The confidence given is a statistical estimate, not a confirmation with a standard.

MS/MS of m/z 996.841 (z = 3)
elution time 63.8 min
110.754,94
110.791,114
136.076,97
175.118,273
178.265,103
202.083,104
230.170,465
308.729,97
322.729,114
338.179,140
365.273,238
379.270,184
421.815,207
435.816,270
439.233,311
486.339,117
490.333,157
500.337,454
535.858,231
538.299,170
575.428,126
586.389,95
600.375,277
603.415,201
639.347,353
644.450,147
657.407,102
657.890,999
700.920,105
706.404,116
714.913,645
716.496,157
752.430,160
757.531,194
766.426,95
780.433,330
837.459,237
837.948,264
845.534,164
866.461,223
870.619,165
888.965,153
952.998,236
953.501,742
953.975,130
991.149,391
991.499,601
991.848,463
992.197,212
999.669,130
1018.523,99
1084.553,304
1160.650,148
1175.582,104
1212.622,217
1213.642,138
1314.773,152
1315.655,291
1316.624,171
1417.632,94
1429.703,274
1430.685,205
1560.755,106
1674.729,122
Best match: [+229.1629]-GK[+229.1629]LIEAEDNMNCQMSNITVTYR
Estimated probability: 90%
Precursor neutral mass: 2987.501 Da
Assignments: 136.08 = Imm-Y, 175.12 = y1, 202.08 = internal SN, 230.17 = tag ion, 322.73 = b2^2, 338.18 = y2, 379.27 = b3^2, 435.82 = b4^2, 439.23 = y3, 500.34 = b5^2, 535.86 = b6^2, 538.30 = y4, 600.38 = b7^2, 639.35 = y5, 644.45 = b2, 657.89 = b8^2, 706.40 = b9-NH3^2, 714.91 = b9^2, 752.43 = y6, 757.53 = b3, 780.43 = b10^2, 837.46 = b11^2, 866.46 = y7, 870.62 = b4, 888.97 = b12^2, 953.00 = b13^2, 953.50 = y8, 991.15 = parent-NH3^3, 999.67 = b5, 1018.52 = b14^2, 1084.55 = y9, 1175.58 = b17^2, 1212.62 = y10, 1314.77 = b8, 1674.73 = y14

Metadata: The study's record names Homo sapiens and Rattus norvegicus. Digestion was done with Arg-C. The instrument was Orbitrap Fusion Lumos, and the fragmentation method was HCD.